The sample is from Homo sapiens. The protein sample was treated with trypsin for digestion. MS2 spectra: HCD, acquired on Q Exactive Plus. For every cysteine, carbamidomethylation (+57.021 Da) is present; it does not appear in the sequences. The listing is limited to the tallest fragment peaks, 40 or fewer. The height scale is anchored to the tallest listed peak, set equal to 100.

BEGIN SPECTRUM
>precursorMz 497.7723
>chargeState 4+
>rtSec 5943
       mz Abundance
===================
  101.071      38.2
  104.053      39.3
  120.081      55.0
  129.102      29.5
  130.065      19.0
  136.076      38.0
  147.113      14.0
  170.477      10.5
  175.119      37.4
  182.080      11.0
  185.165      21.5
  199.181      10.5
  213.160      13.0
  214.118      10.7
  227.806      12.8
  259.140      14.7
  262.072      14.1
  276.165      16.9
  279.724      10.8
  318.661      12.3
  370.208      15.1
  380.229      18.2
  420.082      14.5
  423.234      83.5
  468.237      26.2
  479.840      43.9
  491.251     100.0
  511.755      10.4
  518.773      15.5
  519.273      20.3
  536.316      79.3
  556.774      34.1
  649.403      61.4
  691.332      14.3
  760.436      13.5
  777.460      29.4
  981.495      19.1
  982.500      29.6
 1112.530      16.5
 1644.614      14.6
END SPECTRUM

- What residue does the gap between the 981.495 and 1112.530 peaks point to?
  Gap: 131.035 | Match: methionine (M) | Residue mass: 131.040

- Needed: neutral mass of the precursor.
  Taking the proton mass 1.00728 off the m/z and then multiplying by 4 gives 1987.060 Da.

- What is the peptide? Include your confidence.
    KSAEHTLVDMVQLLFTR (prob. 0.99)

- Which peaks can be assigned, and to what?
  175.119 y1 +R; 276.165 y2 +T; 423.234 y3 +F; 536.316 y4 +L; 649.403 y5 +L; 777.460 y6 +Q; 981.495 b9; 491.251 b9(2+); 1112.530 b10 +M; 556.774 b10(2+); 259.140 y2-NH3; 760.436 y6-NH3; 380.229 y6-H2O(2+); 318.661 b6-H2O(2+); 185.165 internal LV-CO; 213.160 internal LV; 101.071 imm(Q); 104.053 imm(M); 120.081 imm(F)

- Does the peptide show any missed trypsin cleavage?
  1 altogether: after K1.

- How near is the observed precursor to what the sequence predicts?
  The deviation from the calculated m/z of 497.7713 is +2.0 ppm.

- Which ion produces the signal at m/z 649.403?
  It is y5 at m/z 649.403: the last 5 residues (LLFTR), charge 1+.

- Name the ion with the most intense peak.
  m/z 491.251 is due to b9(2+), that is, the first 9 residues (KSAEHTLVD), charge 2+.